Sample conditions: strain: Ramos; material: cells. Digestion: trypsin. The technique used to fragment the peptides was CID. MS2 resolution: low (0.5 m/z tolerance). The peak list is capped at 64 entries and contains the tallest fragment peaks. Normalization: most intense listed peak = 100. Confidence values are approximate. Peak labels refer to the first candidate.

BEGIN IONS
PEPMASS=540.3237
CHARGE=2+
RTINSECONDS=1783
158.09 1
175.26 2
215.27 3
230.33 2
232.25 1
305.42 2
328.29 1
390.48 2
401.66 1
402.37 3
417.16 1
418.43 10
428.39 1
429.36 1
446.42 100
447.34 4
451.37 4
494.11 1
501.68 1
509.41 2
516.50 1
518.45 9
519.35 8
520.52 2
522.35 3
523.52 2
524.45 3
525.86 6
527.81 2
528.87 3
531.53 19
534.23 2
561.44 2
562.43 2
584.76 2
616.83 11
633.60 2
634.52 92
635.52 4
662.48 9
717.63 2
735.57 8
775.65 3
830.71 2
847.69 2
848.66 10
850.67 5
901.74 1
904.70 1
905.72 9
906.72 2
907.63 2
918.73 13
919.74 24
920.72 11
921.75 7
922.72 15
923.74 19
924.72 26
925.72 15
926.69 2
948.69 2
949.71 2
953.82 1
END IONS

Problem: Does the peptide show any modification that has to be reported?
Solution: Yes. To report: a TMTpro tag on the N-terminus.

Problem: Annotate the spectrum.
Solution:
m/z 175.26: y1
m/z 215.27: y2-NH3
m/z 390.48: a1
m/z 418.43: b1
m/z 446.42: y4
m/z 447.34: y4 13C
m/z 531.53: parent-H2O 2+
m/z 634.52: b3
m/z 635.52: b3 13C
m/z 662.48: y6
m/z 735.57: b4
m/z 830.71: b5-H2O
m/z 848.66: b5
m/z 905.72: b6
m/z 906.72: b6 13C

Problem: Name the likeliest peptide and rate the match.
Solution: (+304.21)-LTDTLGR
Match confidence: secure
Alternative assignments: -

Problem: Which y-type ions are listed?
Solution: y1, y4 and y6.